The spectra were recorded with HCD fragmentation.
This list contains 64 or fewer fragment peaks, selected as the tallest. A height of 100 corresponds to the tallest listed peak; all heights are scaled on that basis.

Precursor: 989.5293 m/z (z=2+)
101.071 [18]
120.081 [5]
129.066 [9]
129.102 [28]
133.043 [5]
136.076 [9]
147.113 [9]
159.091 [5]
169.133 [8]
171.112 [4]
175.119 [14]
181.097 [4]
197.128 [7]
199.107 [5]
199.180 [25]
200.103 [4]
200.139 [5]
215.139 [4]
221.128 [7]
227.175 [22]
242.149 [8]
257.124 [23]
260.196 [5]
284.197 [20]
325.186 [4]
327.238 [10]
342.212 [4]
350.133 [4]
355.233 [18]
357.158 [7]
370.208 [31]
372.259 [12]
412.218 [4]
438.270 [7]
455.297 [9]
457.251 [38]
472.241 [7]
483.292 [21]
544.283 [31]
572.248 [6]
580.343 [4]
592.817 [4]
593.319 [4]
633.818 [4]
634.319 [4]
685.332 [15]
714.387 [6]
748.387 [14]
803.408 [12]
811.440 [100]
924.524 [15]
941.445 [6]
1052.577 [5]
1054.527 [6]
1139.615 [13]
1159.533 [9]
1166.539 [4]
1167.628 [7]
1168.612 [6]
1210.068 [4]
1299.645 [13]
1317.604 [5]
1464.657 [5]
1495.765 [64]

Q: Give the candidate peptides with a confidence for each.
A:
- IIGAQPVC[Carbamidomethyl]SQLPGLSPGQR, 99%

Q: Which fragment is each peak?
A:
175.119 y1
457.251 y4
544.283 y5
714.387 y7
811.440 y8
924.524 y9
1052.577 y10
1139.615 y11
1299.645 y12
1495.765 y14
748.387 y14^2
227.175 b2
284.197 b3
355.233 b4
483.292 b5
580.343 b6
1054.527 b10
803.408 y15-H2O^2
199.180 a2
327.238 a4
455.297 a5
129.066 GA internal
169.133 PV-CO internal
171.112 IG internal
197.128 PV internal
200.103 AQ internal
242.149 QL internal
257.124 GAQ internal
325.186 QPV internal
357.158 PVC[Carbamidomethyl] internal
370.208 IGAQ internal
572.248 PVC[Carbamidomethyl]SQ internal
685.332 PVC[Carbamidomethyl]SQL internal
101.071 Q immonium
133.043 C(cam) immonium

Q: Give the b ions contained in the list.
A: b2, b3, b4, b5, b6 and b10.

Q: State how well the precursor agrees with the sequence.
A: Theoretical m/z = 989.5306, thus error = -1.3 ppm.